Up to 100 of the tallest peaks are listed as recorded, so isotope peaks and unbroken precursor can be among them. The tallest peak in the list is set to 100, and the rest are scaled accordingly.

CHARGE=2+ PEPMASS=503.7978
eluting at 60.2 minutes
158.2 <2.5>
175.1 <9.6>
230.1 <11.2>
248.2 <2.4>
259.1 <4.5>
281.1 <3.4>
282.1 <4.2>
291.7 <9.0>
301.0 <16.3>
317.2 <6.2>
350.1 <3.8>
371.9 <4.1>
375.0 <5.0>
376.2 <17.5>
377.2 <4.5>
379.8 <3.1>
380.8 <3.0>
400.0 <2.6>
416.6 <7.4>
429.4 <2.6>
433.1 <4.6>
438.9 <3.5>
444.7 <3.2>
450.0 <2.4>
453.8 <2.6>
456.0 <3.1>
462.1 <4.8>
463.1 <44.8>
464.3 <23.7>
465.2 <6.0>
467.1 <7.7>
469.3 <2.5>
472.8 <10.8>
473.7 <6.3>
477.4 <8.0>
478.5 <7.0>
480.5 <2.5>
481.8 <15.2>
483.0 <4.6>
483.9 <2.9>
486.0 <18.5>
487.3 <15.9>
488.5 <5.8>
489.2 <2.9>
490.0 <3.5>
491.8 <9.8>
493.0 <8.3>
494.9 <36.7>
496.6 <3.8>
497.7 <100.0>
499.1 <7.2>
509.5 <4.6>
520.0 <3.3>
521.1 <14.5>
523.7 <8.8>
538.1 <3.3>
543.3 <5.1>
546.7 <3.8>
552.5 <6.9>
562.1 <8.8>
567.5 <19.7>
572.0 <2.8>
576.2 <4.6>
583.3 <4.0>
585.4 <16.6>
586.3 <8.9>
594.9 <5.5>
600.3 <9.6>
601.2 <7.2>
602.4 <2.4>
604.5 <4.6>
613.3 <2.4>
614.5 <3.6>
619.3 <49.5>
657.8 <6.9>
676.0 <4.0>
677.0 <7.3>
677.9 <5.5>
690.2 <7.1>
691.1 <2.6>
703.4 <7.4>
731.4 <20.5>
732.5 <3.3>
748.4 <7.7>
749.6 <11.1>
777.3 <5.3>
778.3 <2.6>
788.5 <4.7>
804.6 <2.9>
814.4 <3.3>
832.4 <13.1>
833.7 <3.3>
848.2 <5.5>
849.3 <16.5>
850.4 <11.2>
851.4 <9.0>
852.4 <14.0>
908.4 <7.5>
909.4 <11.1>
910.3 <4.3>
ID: (tmt)-SFGPLTR
P(correct): 0.90
Not ruled out: none
Modifications: a TMT 6/10/11-plex tag on the N-terminus
Calculated monoisotopic mass: 1005.5810 Da
Bonds covered: 5 of 6
Observed mass: 1005.581 Da
Annotated peaks:
| m/z | ion |
|---|---|
| 494.9 | precursor-H2O++ |
| 731.4 | b5 |
| 486.0 | y4 |
| 521.1 | b3 |
| 832.4 | b6 |
| 175.1 | y1 |
| 600.3 | b4-H2O |
| 690.2 | y6 |
| 317.2 | b1 |
| 543.3 | y5 |
| 732.5 | b5 M+1 |
| 814.4 | b6-H2O |
| 691.1 | y6 M+1 |

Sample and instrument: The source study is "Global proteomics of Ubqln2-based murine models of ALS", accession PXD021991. The study's record names Homo sapiens and Mus musculus. Conditions of this sample: material: hippocampus; tmt channels: Ubqln2 knockout and wild type littermates mixed; method: TMT10-plex SPS-MS3, Orbitrap Fusion; fraction: 12. The digesting enzyme was trypsin. Peptides were fragmented with CID. Fragment tolerance: 0.5 m/z.